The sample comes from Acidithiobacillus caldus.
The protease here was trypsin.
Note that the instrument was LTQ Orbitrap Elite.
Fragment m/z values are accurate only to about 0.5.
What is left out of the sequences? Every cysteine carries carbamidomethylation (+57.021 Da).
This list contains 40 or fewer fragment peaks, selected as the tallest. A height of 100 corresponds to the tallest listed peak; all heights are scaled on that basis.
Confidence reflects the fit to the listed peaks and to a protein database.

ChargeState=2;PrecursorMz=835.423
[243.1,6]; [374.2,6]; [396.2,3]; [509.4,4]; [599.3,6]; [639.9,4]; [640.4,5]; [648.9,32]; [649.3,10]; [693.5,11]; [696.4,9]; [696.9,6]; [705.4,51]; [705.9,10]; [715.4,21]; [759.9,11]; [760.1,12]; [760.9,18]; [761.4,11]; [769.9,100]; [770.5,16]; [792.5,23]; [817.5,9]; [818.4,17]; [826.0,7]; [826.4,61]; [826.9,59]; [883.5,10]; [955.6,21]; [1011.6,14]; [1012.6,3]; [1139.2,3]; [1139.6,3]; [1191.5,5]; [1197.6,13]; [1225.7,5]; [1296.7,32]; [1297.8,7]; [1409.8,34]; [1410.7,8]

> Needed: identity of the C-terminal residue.
Leucine or isoleucine (L/I)

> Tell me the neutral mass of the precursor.
Neutral mass = 2 × (m/z − 1.00728) = 1668.831 Da.

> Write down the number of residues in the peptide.
The peptide is 15 residues long.

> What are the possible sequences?
DTEVNRPAQGEVIEL (high)

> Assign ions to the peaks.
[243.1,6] [y2-H2O]; [374.2,6] [y3]; [396.2,3] [?]; [509.4,4] [?]; [599.3,6] [b11++]; [639.9,4] [b12-H2O++]; [640.4,5] [?]; [648.9,32] [b12++]; [649.3,10] [?]; [693.5,11] [?]; [696.4,9] [b13-H2O++]; [696.9,6] [?]; [705.4,51] [b13++]; [705.9,10] [?]; [715.4,21] [b6]; [759.9,11] [?]; [760.1,12] [?]; [760.9,18] [b14-H2O++]; [761.4,11] [?]; [769.9,100] [b14++]; [770.5,16] [y7-NH3]; [792.5,23] [?]; [817.5,9] [?]; [818.4,17] [?]; [826.0,7] [?]; [826.4,61] [precursor-H2O++]; [826.9,59] [?]; [883.5,10] [b8]; [955.6,21] [y9]; [1011.6,14] [b9]; [1012.6,3] [b9 iso1]; [1139.2,3] [?]; [1139.6,3] [?]; [1191.5,5] [?]; [1197.6,13] [b11]; [1225.7,5] [y11]; [1296.7,32] [b12]; [1297.8,7] [b12 iso1]; [1409.8,34] [b13]; [1410.7,8] [b13 iso1]

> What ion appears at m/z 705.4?
Assignment for m/z 705.4: b13++, i.e. the first 13 residues (DTEVNRPAQGEVI), charge 2+.

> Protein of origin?
MBL fold metallo-hydrolase (BAE27_11085, A0A1E7YKZ8), residues 446 to 460.

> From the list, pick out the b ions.
b6, b8, b9, b11, b12, b13 and b14.